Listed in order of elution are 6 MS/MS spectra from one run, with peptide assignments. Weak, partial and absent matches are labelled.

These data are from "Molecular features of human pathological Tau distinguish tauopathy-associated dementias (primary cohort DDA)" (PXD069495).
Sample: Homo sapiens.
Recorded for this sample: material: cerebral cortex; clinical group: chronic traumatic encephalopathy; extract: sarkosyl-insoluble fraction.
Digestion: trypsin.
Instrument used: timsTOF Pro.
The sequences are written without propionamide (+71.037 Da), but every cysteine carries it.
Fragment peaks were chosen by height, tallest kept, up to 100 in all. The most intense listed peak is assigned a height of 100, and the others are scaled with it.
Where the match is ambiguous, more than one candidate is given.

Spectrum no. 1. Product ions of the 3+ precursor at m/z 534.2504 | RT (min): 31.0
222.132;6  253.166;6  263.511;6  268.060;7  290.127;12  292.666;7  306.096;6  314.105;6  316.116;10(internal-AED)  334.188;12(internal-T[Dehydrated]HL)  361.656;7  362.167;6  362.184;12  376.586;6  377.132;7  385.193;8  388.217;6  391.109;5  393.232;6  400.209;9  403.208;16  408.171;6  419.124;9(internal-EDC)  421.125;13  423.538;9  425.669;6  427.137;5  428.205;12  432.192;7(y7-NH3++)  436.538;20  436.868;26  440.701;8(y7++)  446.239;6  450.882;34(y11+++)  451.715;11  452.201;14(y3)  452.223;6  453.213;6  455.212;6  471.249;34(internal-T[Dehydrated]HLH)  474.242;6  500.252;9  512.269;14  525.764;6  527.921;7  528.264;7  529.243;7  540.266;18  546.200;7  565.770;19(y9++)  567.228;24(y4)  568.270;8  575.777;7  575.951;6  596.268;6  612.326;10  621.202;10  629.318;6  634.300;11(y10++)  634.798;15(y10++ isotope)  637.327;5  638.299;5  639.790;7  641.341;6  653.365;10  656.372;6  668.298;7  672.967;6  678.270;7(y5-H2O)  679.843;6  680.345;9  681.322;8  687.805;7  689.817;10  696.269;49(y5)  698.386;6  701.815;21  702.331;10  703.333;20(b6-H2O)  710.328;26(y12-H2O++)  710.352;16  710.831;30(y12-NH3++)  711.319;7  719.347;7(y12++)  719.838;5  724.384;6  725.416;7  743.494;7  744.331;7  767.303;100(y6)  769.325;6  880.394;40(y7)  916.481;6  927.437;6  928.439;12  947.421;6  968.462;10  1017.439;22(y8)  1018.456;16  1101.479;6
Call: YST[Dehydrated]HLHLAEDCMK
ID confidence: weak, 50%
Runners-up: YS[Dehydrated]THLHLAEDCMK [very weak, 35%]
Localization is not certain.
From protein: Syntaxin-binding protein 1 (STXBP1, P61764)
Protein positions: 344-356

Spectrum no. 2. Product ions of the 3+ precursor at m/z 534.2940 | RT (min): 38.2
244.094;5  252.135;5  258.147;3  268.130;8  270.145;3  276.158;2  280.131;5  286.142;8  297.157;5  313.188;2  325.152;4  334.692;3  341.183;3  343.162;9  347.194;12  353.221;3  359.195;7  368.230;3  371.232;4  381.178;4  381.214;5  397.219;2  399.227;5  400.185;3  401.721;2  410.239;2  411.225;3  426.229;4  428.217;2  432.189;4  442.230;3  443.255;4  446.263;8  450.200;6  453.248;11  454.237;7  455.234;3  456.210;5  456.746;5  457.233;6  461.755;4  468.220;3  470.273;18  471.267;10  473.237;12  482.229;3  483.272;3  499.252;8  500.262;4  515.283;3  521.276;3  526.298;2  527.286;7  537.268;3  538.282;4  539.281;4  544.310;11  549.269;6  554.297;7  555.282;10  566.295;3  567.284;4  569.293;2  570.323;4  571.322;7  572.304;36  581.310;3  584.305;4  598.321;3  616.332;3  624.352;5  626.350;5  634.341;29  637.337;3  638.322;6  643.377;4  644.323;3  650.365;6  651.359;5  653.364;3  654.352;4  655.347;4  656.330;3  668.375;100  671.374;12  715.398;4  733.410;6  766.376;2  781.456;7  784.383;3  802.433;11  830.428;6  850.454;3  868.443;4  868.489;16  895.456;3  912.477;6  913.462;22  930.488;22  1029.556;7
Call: none found

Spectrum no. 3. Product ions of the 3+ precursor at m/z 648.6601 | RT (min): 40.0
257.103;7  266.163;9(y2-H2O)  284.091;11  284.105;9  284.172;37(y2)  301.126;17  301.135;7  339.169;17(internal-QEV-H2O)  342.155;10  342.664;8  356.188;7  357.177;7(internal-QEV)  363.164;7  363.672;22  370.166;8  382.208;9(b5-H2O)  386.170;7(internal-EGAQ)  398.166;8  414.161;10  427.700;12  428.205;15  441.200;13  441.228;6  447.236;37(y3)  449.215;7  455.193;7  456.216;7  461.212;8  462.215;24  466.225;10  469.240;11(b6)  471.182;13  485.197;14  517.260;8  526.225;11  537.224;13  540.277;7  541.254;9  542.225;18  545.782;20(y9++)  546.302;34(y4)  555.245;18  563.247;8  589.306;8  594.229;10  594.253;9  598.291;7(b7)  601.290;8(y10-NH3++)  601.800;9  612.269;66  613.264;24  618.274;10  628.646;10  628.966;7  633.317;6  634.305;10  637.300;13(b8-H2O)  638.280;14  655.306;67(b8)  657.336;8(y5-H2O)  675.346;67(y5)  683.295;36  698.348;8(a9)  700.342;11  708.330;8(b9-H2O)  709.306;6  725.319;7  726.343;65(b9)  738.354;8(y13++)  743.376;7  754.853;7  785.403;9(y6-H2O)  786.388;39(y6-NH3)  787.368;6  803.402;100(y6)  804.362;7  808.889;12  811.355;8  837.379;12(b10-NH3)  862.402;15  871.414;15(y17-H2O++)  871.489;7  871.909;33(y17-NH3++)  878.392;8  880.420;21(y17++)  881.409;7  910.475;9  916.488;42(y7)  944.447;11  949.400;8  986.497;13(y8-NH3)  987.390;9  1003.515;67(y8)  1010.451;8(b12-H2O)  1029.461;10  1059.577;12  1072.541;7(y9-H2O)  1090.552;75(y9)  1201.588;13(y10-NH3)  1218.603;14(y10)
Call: AIGSAS[Dehydrated]EGAQSSLQEVYHK
ID confidence: weak, 45%
Runners-up: AIGS[Dehydrated]ASEGAQSSLQEVYHK [very weak, 30%]; AIGSASE[Dehydrated]GAQSSLQEVYHK [very weak, 15%]
Localization is not certain.
From protein: Proteasome subunit alpha type-5 (PSMA5, P28066)
Protein positions: 169-187

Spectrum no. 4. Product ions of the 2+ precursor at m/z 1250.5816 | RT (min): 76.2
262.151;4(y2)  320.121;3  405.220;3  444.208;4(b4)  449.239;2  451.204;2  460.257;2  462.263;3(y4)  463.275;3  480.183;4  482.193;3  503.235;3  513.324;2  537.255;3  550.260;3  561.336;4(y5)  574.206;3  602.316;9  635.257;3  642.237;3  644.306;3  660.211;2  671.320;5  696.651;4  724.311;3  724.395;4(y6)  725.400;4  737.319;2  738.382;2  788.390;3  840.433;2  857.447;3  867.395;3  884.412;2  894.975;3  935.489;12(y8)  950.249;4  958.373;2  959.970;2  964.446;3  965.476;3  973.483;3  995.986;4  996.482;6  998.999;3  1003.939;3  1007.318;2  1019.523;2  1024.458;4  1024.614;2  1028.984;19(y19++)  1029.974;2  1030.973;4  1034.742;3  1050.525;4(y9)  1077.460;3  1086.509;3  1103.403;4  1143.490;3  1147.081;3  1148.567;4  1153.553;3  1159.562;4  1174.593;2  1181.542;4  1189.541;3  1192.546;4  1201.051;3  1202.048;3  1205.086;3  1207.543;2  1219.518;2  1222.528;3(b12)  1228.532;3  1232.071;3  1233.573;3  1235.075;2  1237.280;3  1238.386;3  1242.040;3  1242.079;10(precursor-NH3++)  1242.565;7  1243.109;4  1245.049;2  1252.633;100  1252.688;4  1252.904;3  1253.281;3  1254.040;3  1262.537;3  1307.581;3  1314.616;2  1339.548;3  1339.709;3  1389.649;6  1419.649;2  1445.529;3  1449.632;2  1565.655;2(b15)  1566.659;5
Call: TDLNPDNLQGGD[Dehydrated]DLDPNYVLSSR
ID confidence: very weak, 15%
Runners-up: TDLNPD[Dehydrated]NLQGGDDLDPNYVLSSR [very weak, 15%]; TDLNPDNLQGGDD[Dehydrated]LDPNYVLSSR [very weak, 10%]; none of these [weak, 60%]
Localization is not certain.

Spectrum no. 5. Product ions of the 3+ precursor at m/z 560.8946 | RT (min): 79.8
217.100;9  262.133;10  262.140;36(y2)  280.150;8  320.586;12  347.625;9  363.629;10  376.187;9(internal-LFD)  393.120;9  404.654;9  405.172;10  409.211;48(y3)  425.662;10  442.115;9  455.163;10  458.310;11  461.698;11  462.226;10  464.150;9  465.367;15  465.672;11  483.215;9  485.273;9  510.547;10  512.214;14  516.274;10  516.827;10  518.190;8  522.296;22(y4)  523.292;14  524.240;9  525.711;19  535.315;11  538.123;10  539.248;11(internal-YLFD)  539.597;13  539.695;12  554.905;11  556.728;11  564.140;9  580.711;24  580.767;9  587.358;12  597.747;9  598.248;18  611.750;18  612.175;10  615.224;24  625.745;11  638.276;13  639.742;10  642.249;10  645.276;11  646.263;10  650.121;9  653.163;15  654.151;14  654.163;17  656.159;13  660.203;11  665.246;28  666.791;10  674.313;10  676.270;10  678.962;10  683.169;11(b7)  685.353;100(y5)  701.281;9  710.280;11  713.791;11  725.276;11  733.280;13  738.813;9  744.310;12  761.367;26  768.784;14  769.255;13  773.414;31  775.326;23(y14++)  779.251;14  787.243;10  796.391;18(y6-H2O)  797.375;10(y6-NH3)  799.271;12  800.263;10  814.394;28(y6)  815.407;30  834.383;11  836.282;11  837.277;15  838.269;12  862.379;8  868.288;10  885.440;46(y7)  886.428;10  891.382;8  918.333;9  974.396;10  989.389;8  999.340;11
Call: MGAPESGLAEYLFDK with an iron(III) ion in place of three protons (+52.911 Da) (unlocalised)
ID confidence: strong, 90%
Runners-up: n/a
From protein: Ferritin heavy chain (FTH1, P02794)
Protein positions: 159-173

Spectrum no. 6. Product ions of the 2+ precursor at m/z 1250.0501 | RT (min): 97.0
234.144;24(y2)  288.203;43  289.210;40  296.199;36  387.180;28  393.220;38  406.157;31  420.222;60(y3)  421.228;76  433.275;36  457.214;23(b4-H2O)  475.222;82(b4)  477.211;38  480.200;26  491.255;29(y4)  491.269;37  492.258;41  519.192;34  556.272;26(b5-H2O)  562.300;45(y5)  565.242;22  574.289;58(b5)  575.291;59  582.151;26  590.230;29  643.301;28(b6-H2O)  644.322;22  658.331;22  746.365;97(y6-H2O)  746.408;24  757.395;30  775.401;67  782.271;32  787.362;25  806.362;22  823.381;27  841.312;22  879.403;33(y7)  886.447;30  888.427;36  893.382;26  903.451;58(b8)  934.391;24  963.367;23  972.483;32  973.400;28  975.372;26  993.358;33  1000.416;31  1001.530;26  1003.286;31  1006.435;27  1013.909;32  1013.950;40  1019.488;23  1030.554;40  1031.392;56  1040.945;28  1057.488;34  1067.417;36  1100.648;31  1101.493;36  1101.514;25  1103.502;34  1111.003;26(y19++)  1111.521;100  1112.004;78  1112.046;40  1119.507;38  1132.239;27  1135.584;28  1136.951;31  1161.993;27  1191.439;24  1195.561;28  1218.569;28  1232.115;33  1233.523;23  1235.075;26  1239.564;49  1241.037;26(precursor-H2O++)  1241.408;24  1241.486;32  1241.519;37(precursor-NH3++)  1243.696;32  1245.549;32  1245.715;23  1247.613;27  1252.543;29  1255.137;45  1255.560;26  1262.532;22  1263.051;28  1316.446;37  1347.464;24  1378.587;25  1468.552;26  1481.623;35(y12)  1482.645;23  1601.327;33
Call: DYPVVSIEDPFDQDDW[Oxidation]AAWSK
ID confidence: moderate, 70%
Runners-up: none of these [very weak, 30%]